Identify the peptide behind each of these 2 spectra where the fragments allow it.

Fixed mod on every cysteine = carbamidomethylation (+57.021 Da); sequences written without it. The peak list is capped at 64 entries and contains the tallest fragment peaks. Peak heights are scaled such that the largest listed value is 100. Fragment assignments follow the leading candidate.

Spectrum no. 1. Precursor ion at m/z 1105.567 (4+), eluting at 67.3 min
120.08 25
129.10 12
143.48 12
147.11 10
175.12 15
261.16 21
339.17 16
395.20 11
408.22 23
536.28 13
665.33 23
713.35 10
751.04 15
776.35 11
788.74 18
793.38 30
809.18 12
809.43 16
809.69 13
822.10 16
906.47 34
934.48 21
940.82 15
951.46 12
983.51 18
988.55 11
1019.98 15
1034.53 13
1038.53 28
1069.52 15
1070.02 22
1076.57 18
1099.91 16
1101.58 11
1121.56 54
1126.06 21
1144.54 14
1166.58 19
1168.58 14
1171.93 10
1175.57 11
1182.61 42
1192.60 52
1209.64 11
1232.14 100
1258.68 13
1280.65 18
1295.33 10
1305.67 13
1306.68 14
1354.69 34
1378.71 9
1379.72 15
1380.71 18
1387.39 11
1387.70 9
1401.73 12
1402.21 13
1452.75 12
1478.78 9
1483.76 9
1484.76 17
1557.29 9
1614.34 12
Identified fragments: no assignments
Candidates: no reliable match

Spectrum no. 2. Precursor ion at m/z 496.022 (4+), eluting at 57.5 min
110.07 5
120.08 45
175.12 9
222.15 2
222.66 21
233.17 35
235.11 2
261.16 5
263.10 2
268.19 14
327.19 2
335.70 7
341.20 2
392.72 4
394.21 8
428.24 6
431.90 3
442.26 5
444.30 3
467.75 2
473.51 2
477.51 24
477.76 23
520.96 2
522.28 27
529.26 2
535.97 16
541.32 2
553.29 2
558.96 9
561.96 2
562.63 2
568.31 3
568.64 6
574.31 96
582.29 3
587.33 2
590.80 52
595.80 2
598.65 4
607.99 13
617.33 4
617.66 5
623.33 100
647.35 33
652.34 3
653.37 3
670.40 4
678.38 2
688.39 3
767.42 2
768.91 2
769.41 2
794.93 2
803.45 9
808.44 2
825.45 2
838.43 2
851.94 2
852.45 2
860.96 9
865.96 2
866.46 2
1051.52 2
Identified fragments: no assignments
Candidates: no reliable match

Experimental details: Digested with trypsin. For these measurements the instrument was Orbitrap Ascend.